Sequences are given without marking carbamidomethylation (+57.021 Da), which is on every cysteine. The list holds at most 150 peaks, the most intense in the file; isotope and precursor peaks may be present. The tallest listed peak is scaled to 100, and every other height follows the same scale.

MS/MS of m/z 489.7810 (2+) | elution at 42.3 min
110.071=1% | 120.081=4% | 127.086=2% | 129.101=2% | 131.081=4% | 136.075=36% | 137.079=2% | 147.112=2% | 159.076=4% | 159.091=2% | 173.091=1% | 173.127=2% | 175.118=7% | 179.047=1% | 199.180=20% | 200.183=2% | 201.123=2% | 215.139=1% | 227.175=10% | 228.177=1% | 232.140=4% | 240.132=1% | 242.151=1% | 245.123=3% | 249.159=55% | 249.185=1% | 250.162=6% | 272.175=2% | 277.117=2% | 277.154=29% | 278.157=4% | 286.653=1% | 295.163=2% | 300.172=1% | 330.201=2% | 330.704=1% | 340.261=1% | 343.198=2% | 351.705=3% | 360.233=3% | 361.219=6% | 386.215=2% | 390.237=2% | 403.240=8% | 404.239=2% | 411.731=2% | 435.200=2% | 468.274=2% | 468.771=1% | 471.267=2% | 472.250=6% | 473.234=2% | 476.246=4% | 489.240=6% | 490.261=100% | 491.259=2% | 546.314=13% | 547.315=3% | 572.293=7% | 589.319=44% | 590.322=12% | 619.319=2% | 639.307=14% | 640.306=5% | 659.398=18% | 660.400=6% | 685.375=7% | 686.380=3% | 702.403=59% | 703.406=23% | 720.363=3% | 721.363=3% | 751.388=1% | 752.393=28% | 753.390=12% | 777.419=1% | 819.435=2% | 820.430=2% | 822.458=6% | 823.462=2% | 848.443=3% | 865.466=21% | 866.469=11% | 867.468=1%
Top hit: IYIWK(+43.01)GR
How sure: high
Next best: none close
PTMs: carbamylation on K5
Monoisotopic mass: 977.5447 Da
Protein match: Macrophage-capping protein (CAPG, P40121)
Residues: 293-299
Observed mass: 977.547 Da
Residues whose order the peaks leave open: none
Matched peaks: 702.403 [y5] | 249.159 [a2] | 589.319 [y4] | 136.075 [imm Y] | 277.154 [b2] | 703.406 [y5 13C] | 865.466 [y6] | 590.322 [y4 13C] | 866.469 [y6 13C] | 403.240 [y3] | 175.118 [y1] | 685.375 [y5-NH3] | 572.293 [y4-NH3] | 250.162 [a2 13C] | 232.140 [y2] | 278.157 [b2 13C] | 686.380 [y5-NH3 13C] | 351.705 [y5++] | 848.443 [y6-NH3] | 295.163 [y4++] | 159.091 [imm W] | 137.079 [imm Y 13C] | 386.215 [y3-NH3] | 390.237 [b3] | 272.175 [int(IW-CO)] | 471.267 [int(IWK(+43.01))] | 404.239 [y3 13C] | 300.172 [int(IW)] | 867.468 [y6 13C2] | 286.653 [y4-NH3++]

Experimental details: Species of origin: Homo sapiens. The sample: material: colon biopsy tissue; clinical group: severe ulcerative colitis; treatment: none (no infliximab history). Proteins were subjected to digestion with trypsin. Fragment spectra were generated by HCD and measured on Orbitrap Exploris 480.